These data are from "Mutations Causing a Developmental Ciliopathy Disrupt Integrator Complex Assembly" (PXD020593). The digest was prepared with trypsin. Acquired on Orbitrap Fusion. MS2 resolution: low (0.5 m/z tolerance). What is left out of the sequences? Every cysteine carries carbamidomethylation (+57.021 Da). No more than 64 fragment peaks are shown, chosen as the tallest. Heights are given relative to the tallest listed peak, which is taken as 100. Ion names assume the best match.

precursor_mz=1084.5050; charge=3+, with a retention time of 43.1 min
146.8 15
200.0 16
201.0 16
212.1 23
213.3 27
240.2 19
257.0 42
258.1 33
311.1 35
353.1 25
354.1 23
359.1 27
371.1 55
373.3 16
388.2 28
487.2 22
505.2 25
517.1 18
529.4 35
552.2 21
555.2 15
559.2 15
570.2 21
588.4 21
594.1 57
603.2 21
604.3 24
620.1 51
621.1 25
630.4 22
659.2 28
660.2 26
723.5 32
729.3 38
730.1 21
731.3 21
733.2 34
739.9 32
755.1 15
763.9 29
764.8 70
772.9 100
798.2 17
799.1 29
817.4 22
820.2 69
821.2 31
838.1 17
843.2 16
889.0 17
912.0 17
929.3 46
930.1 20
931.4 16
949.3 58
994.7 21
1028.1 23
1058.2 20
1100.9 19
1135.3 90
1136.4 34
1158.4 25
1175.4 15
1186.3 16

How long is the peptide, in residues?
It contains 27 residues.

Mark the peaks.
mz,ion
257.0,b2
353.1,b3-H2O
371.1,b3
505.2,y4
620.1,y5
621.1,y5 13C
729.3,b6
730.1,b6 13C
733.2,y6
763.9,b13-H2O++
772.9,b13++
798.2,b7-H2O or y13++
820.2,y7
821.2,y7 13C
929.3,b8
930.1,b8 13C
949.3,y8
1135.3,y9
1136.4,y9 13C
1158.4,a10
1186.3,b10

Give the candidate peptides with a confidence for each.
1. QQNPTCSLEQMQVIVQTMWESLDETQK: 0.99